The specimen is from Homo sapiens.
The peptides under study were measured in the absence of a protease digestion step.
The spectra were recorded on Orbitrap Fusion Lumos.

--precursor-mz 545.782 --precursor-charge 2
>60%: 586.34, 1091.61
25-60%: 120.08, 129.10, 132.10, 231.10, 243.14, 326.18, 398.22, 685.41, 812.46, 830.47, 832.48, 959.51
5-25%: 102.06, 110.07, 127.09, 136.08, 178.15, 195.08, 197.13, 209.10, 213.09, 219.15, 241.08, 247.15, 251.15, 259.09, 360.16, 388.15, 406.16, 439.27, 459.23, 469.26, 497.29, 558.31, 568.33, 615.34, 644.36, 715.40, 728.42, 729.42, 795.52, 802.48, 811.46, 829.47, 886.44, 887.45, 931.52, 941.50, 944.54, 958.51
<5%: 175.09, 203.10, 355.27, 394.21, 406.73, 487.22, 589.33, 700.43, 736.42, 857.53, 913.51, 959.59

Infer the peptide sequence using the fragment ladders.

The neutral mass calculated from the precursor m/z 545.782 and charge 2+ is 1089.549 Da.

Starting from water plus a proton (19.018), the y series reads from the C-terminus:
y 326.18: +307.16 = a gap, not read here
y 439.27: +113.09 = L/I
y 586.34: +147.07 = F
y 685.41: +99.07 = V
y 832.48: +147.07 = F
The last y ion falls 258.08 short of MH+, which corresponds to possibly E + E

b series, N-terminal residue first, counted from a proton (1.007):
b2 259.09: +258.08 = possibly E + E
b3 406.16: +147.07 = F

That gives [258.08 Da]FVFL[307.16 Da]; these steps do not settle the rest. Each L may be isoleucine.

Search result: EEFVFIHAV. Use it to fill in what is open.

- EE: calculated 258.085, observed 258.08
- HAV: calculated 307.164, observed 307.16
Total: 1089.549 Da calculated, 1089.549 Da from the precursor.

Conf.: 0.99
Labelled peaks:
y3: 326.18
y4: 439.27
y5: 586.34
y6: 685.41
y7: 832.48
b2: 259.09
b3: 406.16
b2-H2O: 241.08
b3-H2O: 388.15
b4-H2O: 487.22
a1: 102.06
a2: 231.10
internal-FVF: 394.21
internal-FIH: 398.22
internal-FIHA: 469.26
internal-VFIH: 497.29
Imm-H: 110.07
Imm-F: 120.08